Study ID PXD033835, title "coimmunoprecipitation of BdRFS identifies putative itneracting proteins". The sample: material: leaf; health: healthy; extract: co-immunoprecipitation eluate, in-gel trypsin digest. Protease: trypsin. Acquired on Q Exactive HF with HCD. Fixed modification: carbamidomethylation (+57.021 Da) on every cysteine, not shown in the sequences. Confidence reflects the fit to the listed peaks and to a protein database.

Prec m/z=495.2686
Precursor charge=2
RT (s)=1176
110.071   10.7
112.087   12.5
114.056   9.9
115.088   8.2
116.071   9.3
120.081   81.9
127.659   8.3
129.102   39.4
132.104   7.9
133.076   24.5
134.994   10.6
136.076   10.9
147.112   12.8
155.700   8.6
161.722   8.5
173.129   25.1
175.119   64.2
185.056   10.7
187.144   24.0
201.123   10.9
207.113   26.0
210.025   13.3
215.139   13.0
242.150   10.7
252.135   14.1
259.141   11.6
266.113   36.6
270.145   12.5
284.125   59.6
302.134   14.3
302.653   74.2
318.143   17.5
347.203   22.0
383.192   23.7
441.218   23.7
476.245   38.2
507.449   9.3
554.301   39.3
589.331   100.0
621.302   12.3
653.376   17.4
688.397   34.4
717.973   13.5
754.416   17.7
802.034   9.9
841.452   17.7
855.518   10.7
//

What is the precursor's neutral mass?
Using (m/z − 1.00728) × 2, the mass is 988.523 Da.

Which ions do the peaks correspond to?
y(5) 589.331, y(1) 175.119, b(3)-H2O 284.125, y(4) 476.245, y(6) 688.397, b(4)-H2O 383.192, y(3) 347.203, b(3) 302.134, imm R-NH3 112.087, y(2)-NH3 259.141, b(1) 114.056

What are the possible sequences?
(ac)-ASTVLEATR 95%; FSTVIHER at M+1 5%

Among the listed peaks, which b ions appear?
b1 and b3.

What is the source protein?
Matrin-type domain-containing protein (LOC100837688, I1IEX6), residues 2 to 10.

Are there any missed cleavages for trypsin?
Count: 0.